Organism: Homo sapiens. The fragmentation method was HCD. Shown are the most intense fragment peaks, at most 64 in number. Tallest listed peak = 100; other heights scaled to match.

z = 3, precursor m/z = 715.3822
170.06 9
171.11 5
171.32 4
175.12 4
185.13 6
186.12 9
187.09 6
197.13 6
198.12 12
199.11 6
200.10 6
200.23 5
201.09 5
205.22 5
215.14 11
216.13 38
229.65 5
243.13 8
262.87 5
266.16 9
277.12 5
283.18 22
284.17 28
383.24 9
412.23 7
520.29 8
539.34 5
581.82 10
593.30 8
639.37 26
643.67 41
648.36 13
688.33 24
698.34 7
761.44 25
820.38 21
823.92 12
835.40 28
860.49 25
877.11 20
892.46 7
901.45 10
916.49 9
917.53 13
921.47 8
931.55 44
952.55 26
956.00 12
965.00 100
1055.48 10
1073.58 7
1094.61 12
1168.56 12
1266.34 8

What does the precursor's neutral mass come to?
The expression (m/z − 1.00728) × 3 evaluates to 2143.125 Da.

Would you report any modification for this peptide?
No modifications to list.

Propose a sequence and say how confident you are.
- SKPGKFEEFYGLLQHVHK [99%]

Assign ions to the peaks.
y16^2+ 965.00 | y8 931.55 | y16^3+ 643.67 | b2 216.13 | y2 284.17 | y6 761.44 | internal PGKFEE 688.33 | internal KPG 283.18 | y5 648.36 | y9 1094.61 | y16-H2O^2+ 956.00 | b2-H2O 198.12 | y13^2+ 823.92 | y3 383.24 | y2-H2O 266.16 | internal GK 186.12 | y15^2+ 916.49 | y4 520.29 | b2-NH3 199.11 | internal GL 171.11 | internal FE 277.12